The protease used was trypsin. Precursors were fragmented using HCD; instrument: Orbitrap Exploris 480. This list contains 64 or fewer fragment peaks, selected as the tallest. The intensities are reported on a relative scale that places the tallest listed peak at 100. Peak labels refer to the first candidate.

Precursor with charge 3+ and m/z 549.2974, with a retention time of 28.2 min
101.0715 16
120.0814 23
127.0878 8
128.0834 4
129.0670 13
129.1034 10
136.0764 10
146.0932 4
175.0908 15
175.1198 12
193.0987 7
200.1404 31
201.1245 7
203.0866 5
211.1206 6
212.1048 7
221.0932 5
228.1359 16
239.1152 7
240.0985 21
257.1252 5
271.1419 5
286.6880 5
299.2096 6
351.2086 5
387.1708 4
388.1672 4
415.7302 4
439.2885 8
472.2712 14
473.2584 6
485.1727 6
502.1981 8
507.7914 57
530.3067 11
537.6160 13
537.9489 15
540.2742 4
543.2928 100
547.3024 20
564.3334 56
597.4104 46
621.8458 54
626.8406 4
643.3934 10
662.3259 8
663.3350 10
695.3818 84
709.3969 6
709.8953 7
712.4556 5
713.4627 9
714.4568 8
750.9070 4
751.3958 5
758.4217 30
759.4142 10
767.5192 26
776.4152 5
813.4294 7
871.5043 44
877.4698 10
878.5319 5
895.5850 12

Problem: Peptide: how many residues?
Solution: Its length is 13 residues.

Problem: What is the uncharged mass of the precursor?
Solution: With 1.00728 as the proton mass, (m/z − 1.00728) × 3 = 1644.870 Da.

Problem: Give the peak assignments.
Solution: 175.1198 = y1 +R | 286.6880 = y4 2+ +LRQ | 351.2086 = y5 2+ +E | 415.7302 = y6 2+ +E | 472.2712 = y7 2+ +L | 507.7914 = y8 2+ +A | 564.3334 = y9 2+ +I | 621.8458 = y10 2+ +D | 695.3818 = y11 2+ +F | 759.4142 = y12 2+ +Q | 257.1252 = b2 +QQ | 813.4294 = y6-NH3 | 239.1152 = b2-H2O | 240.0985 = b2-NH3 | 387.1708 = b3-NH3 | 502.1981 = b4-NH3 | 101.0715 = a1 | 543.2928 = precursor-H2O 3+ | 120.0814 = imm. F

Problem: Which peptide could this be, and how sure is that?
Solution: QQFDIALEELRQR
How sure: very high
Likely co-fragmented peptide: NIIDLGLNAR (2+), giving 228.1359 = b2 | 530.3067 = y5 | 643.3934 = y6 | 758.4217 = y7 | 871.5043 = y8